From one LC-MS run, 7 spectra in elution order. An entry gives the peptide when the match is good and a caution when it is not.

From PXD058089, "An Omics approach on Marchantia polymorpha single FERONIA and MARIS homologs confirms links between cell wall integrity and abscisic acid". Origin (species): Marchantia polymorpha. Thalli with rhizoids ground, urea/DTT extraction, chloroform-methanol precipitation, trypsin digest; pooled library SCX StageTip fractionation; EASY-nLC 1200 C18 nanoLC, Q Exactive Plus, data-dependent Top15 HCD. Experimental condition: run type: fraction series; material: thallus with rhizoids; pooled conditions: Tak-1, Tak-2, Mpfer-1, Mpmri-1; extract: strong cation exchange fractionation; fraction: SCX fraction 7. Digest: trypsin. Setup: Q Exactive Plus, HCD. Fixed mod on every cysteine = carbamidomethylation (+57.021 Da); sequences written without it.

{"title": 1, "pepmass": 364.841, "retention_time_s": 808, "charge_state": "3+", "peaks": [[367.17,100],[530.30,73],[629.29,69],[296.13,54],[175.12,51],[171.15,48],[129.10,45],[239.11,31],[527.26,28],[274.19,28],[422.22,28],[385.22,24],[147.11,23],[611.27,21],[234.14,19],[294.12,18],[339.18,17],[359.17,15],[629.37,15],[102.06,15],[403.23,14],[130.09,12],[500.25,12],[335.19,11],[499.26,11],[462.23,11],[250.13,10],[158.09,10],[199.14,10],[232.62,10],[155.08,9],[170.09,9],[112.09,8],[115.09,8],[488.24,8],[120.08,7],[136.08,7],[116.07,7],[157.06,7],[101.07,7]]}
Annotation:
immonium E: 102.06
immonium R-17: 112.09
y1-17: 158.09
y1: 175.12
b5^2+: 232.62
b2: 239.11
y2: 274.19
b3: 296.13
a4: 339.18
parent-17^3+: 359.17
b4: 367.17
y3-18: 385.22
y3: 403.23
y4: 500.25
y5-18: 611.27
y5: 629.29
Best candidate: THGAPED[-18.0106]EVR
Match confidence: 0.80
Next best: THGAPE[-18.0106]DEVR (prob. 0.05)
The fragments leave the site open.
Measured neutral mass: 1091.501 Da

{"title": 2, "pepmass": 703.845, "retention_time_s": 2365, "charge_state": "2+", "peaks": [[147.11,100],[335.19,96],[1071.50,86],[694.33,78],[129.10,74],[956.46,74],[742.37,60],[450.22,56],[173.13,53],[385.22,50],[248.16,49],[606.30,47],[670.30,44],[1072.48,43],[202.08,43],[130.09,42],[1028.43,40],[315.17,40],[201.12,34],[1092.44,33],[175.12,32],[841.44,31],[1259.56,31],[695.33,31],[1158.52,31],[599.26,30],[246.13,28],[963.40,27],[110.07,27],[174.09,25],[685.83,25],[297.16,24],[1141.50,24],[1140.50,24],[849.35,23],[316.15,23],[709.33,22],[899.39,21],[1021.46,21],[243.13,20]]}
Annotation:
y1-18: 129.10
y1-17: 130.09
y1: 147.11
y2: 248.16
y3: 335.19
b3: 385.22
y4: 450.22
parent-18^2+: 694.33
b6: 742.37
b7: 841.44
b8: 956.46
y9: 1021.46
b9: 1071.50
b10-18: 1140.50
b10-17: 1141.50
b10: 1158.52
b11: 1259.56
Best candidate: RLDVEEVDDSTK picked at isotope +1
Match confidence: 0.99
Next best: nothing close
Modified residues: none
Elemental formula: C57H96N16O25
Explained intensity: 56%
Measured neutral mass: 1405.675 Da (M+1 peak)
Stretches of unproven order: R1-D3, V4-E6

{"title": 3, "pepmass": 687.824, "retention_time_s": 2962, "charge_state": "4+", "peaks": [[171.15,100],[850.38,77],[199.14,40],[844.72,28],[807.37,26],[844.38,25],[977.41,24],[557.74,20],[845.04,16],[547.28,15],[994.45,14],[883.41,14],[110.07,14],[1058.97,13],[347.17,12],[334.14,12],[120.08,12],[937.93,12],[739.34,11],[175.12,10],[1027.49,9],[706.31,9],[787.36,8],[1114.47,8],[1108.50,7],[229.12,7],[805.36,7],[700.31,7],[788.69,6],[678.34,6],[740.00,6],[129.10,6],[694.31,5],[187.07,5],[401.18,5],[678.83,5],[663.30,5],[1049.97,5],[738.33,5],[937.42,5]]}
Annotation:
immonium H: 110.07
immonium F: 120.08
a2: 171.15
y1: 175.12
internal EG: 187.07
b2: 199.14
internal VE: 229.12
internal EGF: 334.14
y5: 547.28
y10^2+: 557.74
y19^3+: 663.30
y13^2+: 694.31
y20^3+: 706.31
y21^3+: 739.34
y15^2+: 787.36
y7: 805.36
y23^3+: 807.37
y24^3+: 850.38
y25^3+: 883.41
y18^2+: 937.42
y18^2+ iso1: 937.93
y9: 977.41
y19^2+: 994.45
y20-18^2+: 1049.97
y20^2+: 1058.97
y21^2+: 1108.50
y10: 1114.47
Best candidate: VVEGFVENGKDVSTTAHGDEEPSTSR picked at isotope +1
Match confidence: 0.99
Next best: nothing close
Modified residues: none
Elemental formula: C114H179N33O46
Explained intensity: 78%
Measured neutral mass: 2747.267 Da (M+1 peak)
Stretches of unproven order: G4-F5, G9-D11, V12-S13, T14-A16, G18-D19, P22-S25

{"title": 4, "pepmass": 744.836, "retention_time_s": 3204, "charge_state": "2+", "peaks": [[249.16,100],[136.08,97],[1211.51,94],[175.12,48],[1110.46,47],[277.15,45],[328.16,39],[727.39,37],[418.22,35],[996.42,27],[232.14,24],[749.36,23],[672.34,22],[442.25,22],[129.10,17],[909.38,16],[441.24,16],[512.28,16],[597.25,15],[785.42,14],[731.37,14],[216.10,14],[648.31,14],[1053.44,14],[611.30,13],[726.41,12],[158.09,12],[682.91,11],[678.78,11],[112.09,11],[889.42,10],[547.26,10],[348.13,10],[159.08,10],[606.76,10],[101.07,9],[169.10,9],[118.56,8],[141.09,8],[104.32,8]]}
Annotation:
immonium R-17: 112.09
immonium Y: 136.08
y1-17: 158.09
internal TG: 159.08
y1: 175.12
internal TGG: 216.10
y2: 232.14
a2: 249.16
b2: 277.15
y3: 418.22
y4: 547.26
y11-18^2+: 597.25
y5: 648.31
y12-18^2+: 678.78
y6: 749.36
y7: 909.38
y8: 996.42
y9: 1053.44
y10: 1110.46
y11: 1211.51
Best candidate: LYTGGSCTTEWGR picked at isotope +1
Match confidence: 0.99
Next best: nothing close
Modified residues: only the fixed ones
Elemental formula: C63H94N18O22S
Explained intensity: 68%
Protein: C-type lectin domain-containing protein (MARPO_3122s0001, A0A2R6VXK9)
Taxon: Marchantia polymorpha
Measured neutral mass: 1487.657 Da (M+1 peak)
Stretches of unproven order: L1-Y2

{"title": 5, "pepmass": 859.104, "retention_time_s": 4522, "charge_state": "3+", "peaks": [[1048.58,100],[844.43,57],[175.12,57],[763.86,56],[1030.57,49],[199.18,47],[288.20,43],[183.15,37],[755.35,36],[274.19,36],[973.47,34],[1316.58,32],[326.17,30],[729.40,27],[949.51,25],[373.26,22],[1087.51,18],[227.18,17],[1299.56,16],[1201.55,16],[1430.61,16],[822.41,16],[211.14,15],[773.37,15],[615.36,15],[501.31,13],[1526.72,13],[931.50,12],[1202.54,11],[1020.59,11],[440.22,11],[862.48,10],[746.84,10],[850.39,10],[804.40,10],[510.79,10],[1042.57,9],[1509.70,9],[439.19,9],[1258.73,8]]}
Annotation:
y1: 175.12
internal PI-28: 183.15
a2: 199.18
internal PI: 211.14
b2: 227.18
y2: 274.19
internal PID: 326.17
y3: 373.26
internal VHDS: 439.19
internal PIDN: 440.22
y4: 501.31
y5: 615.36
y6: 729.40
y13-17^2+: 755.35
y13^2+: 763.86
y7: 844.43
b8: 862.48
b9-18: 931.50
b9: 949.51
y8: 973.47
b10-18: 1030.57
b10: 1048.58
y9: 1087.51
y10: 1201.55
y11-17: 1299.56
y11: 1316.58
y13-17: 1509.70
y13: 1526.72
Best candidate: LIGNLVHDSVPIDNNEDNNQVVR picked at isotope +1
Match confidence: 0.99
Next best: nothing close
Modified residues: none
Elemental formula: C108H176N34O39
Explained intensity: 83%
Protein: serine--tRNA ligase (AXG93_1842s1150, A0A176WFL7)
Taxon: Marchantia polymorpha
Measured neutral mass: 2574.290 Da (M+1 peak)
Stretches of unproven order: G3-D8, P11-I12

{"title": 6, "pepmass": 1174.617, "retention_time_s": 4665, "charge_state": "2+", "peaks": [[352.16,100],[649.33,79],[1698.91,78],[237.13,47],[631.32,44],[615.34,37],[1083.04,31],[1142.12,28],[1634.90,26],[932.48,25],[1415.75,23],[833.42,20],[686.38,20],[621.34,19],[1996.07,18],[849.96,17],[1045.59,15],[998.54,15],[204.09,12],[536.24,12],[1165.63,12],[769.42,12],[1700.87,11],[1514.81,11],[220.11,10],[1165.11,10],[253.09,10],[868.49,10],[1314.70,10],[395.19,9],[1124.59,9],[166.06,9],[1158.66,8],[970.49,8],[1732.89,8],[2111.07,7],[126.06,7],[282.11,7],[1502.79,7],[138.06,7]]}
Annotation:
b2: 237.13
internal HD: 253.09
b3: 352.16
b5: 536.24
y6: 615.34
a6: 621.34
b6-18: 631.32
b6: 649.33
y7: 686.38
y8-64: 769.42
y8: 833.42
y16^2+: 849.96
b9: 932.48
y19^2+: 998.54
y21^2+: 1124.59
parent-64^2+: 1142.12
y11: 1158.66
parent-18^2+: 1165.11
b13: 1415.75
y14: 1502.79
b14: 1514.81
y16-64: 1634.90
y16: 1698.91
b16: 1732.89
y19: 1996.07
Best candidate: VHDPSIPVSEQLIVM[+15.9949]APSGVQK picked at isotope +1
Match confidence: 0.99
Next best: nothing close
Modified residues: oxidation on M15
Elemental formula: C103H171N27O33S
Explained intensity: 80%
Measured neutral mass: 2347.219 Da (M+1 peak)
Stretches of unproven order: P4-S5, P7-V8, E10-Q11, P17-K22

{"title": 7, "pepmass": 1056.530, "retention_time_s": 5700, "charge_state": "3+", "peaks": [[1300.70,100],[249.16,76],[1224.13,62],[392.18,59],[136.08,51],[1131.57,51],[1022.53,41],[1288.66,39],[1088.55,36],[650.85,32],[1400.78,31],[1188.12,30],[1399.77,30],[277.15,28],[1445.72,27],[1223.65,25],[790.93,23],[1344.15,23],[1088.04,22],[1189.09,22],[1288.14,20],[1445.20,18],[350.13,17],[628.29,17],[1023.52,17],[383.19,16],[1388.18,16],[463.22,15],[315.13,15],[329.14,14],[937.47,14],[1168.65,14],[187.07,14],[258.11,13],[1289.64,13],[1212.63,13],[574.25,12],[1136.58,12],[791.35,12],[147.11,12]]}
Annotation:
immonium Y: 136.08
y1: 147.11
internal DA: 187.07
a2: 249.16
internal QE: 258.11
b2: 277.15
internal DAQ: 315.13
internal AQE: 329.14
internal YDA: 350.13
b3: 392.18
b4: 463.22
b5-17: 574.25
y11^2+: 650.85
b7: 791.35
y16^2+: 937.47
y18^2+: 1022.53
y19^2+: 1088.04
y19^2+ iso1: 1088.55
y20^2+: 1131.57
y21^2+: 1188.12
y22^2+: 1223.65
y23^2+: 1288.14
y11: 1300.70
y12: 1399.77
y12 iso1: 1400.78
y26^2+: 1445.20
Best candidate: LYDAQEALSMGLCNTVVPLDKLEEETVK picked at isotope +2
Match confidence: 0.90
Next best: nothing close
Modified residues: only the fixed ones
Elemental formula: C137H225N33O48S2
Explained intensity: 72%
Protein: 1,4-dihydroxy-2-naphthoyl-CoA synthase (AXG93_4877s1190, A0A176WE74)
Taxon: Marchantia polymorpha
Measured neutral mass: 3166.568 Da (M+2 peak)
Stretches of unproven order: L1-Y2, G11-L12, C13-V16, P18-V27